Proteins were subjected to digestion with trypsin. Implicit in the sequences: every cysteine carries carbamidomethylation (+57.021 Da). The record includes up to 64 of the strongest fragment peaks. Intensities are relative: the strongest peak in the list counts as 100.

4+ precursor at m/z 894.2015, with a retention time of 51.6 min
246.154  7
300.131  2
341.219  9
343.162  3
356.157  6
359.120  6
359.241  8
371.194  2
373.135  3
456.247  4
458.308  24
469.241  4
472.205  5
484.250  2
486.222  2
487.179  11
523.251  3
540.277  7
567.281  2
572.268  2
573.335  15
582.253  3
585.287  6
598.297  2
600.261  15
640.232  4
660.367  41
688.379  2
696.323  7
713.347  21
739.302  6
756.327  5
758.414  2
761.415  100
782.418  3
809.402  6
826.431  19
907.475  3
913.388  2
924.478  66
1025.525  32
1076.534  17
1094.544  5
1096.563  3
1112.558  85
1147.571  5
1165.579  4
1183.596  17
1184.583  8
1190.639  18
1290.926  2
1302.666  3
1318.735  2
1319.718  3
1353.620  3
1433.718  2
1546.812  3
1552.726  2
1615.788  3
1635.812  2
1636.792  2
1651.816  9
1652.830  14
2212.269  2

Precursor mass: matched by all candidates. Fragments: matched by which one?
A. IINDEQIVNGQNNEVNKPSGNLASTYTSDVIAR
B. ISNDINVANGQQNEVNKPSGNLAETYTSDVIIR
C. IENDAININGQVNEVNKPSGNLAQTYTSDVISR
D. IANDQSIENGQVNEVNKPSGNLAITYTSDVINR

Pick A, IINDEQIVNGQNNEVNKPSGNLASTYTSDVIAR.

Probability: 99%
Labelled peaks:
246.154 → y2 +AR
359.241 → y3 +I
458.308 → y4 +V
573.335 → y5 +D
660.367 → y6 +S
761.415 → y7 +T
924.478 → y8 +Y
1025.525 → y9 +T
1112.558 → y10 +S
1183.596 → y11 +A
1651.816 → y16
341.219 → b3 +IIN
456.247 → b4 +D
585.287 → b5 +E
713.347 → b6 +Q
826.431 → b7 +I
1096.563 → b10 +VNG
1094.544 → y10-H2O
1165.579 → y11-H2O
567.281 → b5-H2O
696.323 → b6-NH3
809.402 → b7-NH3
300.131 → int. NGQ
343.162 → int. IND
356.157 → int. PSGN
359.120 → int. NDE
371.194 → int. EQI
373.135 → int. DEQ
469.241 → int. PSGNL
472.205 → int. INDE
486.222 → int. DEQI
487.179 → int. NDEQ
540.277 → int. PSGNLA
1652.830 → y16 isotope